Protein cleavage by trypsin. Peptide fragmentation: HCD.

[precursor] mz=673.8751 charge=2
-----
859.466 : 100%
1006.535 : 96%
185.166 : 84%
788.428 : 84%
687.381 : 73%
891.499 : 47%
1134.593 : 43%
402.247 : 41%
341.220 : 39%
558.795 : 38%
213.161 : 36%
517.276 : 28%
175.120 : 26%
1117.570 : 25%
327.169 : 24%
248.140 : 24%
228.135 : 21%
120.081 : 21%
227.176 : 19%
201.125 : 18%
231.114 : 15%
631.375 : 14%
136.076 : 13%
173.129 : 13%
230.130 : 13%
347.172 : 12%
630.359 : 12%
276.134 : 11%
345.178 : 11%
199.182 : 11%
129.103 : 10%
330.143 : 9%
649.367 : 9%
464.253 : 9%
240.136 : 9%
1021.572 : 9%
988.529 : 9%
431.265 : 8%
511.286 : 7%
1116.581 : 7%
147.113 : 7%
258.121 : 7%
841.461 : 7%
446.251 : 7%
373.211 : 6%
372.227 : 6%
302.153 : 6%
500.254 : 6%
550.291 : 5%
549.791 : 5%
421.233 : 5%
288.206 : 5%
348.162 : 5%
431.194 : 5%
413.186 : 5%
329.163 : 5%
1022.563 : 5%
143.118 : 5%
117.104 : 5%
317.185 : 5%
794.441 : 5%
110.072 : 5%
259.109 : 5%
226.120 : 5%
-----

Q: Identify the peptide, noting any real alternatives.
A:
1) LVQFATGIDNIR (near certain)

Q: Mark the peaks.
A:
120.081,imm(F)
175.120,y1
185.166,a2
213.161,b2
228.135,internal VQ
248.140,internal QF-CO
276.134,internal QF
288.206,y2
341.220,b3
347.172,internal QFA
402.247,y3
421.233,y8-H2O(2+)
517.276,y4
558.795,y10-H2O(2+)
630.359,y5
687.381,y6
788.428,y7
841.461,y8-H2O
859.466,y8
988.529,y9-H2O
1006.535,y9
1116.581,y10-H2O
1117.570,y10-NH3
1134.593,y10

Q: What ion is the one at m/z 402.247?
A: m/z 402.247: y3, the last 3 residues (NIR), charge 1+.

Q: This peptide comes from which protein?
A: asparagine--tRNA ligase (LOC123044818, A0A3B6C4Q0), residues 511 to 522; it is shared, with other genes numbering 4.

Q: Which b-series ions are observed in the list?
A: b2 and b3.